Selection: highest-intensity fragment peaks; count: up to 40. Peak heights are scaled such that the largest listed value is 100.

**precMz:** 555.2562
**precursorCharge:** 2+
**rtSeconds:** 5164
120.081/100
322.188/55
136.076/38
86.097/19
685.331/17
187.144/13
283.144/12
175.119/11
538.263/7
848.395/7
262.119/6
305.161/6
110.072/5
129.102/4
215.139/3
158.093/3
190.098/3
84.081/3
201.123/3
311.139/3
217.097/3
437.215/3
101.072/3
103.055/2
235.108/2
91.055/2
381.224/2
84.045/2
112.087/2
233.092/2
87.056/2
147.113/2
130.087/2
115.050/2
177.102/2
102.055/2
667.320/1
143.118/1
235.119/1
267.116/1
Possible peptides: {"GGFYFTDFR": 0.99}
Share of listed intensity explained: 77%
Backbone bonds with an ion: 7 of 8
Observed mass: 1108.498 Da
Ion assignments:
120.081	imm. F
322.188	y2+
136.076	imm. Y
685.331	y5+
283.144	FY-CO internal
175.119	y1+
538.263	y4+
848.395	y6+
262.119	b3+
305.161	y2-NH3+
158.093	y1-NH3+
311.139	FY internal
437.215	y3+
112.087	imm. R-NH3
87.056	a2+
115.050	b2+
667.320	y5-H2O+

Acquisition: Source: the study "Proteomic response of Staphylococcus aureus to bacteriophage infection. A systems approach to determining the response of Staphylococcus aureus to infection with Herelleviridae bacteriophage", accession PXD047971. The biological material was derived from Staphylococcus aureus. Sample details: strain: SA191REV (sequence type 239); material: cells; medium: LB. The peptides come from proteins digested with trypsin. The experiment used Q Exactive HF as its mass spectrometer.